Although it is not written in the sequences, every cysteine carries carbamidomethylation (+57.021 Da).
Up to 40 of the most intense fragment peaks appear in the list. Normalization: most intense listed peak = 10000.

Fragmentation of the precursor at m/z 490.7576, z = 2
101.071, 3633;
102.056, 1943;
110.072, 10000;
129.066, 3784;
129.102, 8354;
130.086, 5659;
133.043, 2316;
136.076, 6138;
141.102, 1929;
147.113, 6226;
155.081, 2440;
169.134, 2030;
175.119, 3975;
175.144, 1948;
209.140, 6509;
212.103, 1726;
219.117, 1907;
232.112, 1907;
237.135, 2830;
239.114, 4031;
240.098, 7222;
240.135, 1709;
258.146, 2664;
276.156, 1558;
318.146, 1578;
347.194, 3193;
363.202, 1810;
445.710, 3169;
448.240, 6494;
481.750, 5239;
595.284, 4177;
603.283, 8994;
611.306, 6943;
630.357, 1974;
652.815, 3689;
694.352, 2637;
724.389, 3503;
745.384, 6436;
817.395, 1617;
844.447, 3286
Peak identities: 147.113 -> y1, 276.156 -> y2, 347.194 -> y3, 448.240 -> y4, 611.306 -> y5, 724.389 -> y6, 129.102 -> y1-H2O, 130.086 -> y1-NH3, 258.146 -> y2-H2O, 239.114 -> b2-H2O, 240.098 -> b2-NH3, 101.071 -> a1, 481.750 -> parent-H2O(2+), 102.056 -> imm(E), 136.076 -> imm(Y)
Proposed sequence: QQIYTAEK, secure
PTMs: none
Monoisotopic mass: 979.4975 Da
Precursor error: +3.2 ppm
Backbone bonds with an ion: 6 of 7
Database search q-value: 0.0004
Stretches of unproven order: none

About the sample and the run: Digestion: trypsin. Acquisition was done on Q Exactive HF-X.